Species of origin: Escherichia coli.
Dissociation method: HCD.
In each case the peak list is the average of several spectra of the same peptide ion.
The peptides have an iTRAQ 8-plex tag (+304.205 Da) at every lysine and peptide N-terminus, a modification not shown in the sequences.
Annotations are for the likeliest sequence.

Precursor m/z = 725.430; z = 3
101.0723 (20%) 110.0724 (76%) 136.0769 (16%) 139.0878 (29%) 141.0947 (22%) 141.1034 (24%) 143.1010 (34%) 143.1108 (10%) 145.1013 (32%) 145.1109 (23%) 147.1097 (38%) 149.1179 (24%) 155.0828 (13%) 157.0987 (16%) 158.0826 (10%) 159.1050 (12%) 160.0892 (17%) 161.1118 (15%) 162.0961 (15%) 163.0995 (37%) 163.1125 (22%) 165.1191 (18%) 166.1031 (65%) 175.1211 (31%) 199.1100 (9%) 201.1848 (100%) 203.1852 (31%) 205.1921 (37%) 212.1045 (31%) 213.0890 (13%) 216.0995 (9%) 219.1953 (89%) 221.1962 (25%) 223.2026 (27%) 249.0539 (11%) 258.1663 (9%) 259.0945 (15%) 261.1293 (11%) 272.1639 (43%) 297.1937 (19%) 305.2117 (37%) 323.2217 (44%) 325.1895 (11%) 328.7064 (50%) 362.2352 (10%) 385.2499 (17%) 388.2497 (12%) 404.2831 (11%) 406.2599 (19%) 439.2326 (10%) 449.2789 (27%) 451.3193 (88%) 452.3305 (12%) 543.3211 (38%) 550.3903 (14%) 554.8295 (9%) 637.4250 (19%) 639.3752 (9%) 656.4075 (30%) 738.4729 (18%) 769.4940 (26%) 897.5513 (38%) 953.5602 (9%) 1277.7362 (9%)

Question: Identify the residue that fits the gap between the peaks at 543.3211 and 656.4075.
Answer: For a gap of 113.0864, the match is leucine or isoleucine (L/I), with residue mass 113.0841.

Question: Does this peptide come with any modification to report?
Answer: Negative.

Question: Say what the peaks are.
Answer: 451.32 is y1 | 550.39 is y2 | 637.43 is y3 | 738.47 is y4 | 953.56 is y6 | 1277.74 is y10 | 639.38 is y10^2+ | 406.26 is b1 | 543.32 is b2 | 272.16 is b2^2+ | 656.41 is b3 | 328.71 is b3^2+ | 769.49 is b4 | 385.25 is b4^2+ | 897.55 is b5 | 449.28 is b5^2+ | 554.83 is b8^2+ | 212.10 is int PGG | 325.19 is int PGGL | 439.23 is int PGGLN | 101.07 is Q immonium | 110.07 is H immonium | 305.21 is tag ion | 452.33 is y1 isotope

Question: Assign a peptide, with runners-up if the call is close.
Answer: THLLQPGGLNTTSVK (99%)

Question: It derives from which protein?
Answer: Periplasmic trehalase (treA, P13482), residues 428 to 442.